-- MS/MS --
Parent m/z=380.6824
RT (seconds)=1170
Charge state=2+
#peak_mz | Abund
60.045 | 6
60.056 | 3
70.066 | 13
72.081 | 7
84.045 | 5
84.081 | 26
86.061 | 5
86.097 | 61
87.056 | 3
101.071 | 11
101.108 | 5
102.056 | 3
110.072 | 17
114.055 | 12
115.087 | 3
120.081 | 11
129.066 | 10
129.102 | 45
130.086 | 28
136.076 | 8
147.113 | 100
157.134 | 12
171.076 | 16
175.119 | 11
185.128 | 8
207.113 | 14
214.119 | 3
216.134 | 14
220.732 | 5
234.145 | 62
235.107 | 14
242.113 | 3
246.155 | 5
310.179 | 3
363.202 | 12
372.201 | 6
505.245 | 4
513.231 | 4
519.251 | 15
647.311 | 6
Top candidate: [Acetyl]-AGAGSEAR, 90%
Modifications: acetylation on the N-terminus; Calculated monoisotopic mass: 759.3511 Da; Intensity explained: 15%; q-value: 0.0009; Protein: Vacuolar protein sorting-associated protein 37B (VPS37B, Q9H9H4); Species: Homo sapiens
Annotated peaks: 175.119 [y1] | 246.155 [y2] | 519.251 [y5] | 647.311 [y7] | 114.055 [b1] | 171.076 [b2] | 242.113 [b3] | 86.061 [a1] | 214.119 [a3] | 60.045 [S immonium] | 84.045 [E-H2O immonium] | 102.056 [E immonium]

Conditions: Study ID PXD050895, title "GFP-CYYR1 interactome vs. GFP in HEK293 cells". Sampled organism(s): Homo sapiens. Sample conditions: strain: HEK293; material: cell lysate; extract: GFP-Trap affinity pull-down. Enzyme: trypsin. The peptide ions were fragmented by HCD; the mass spectrometer was Q Exactive HF-X.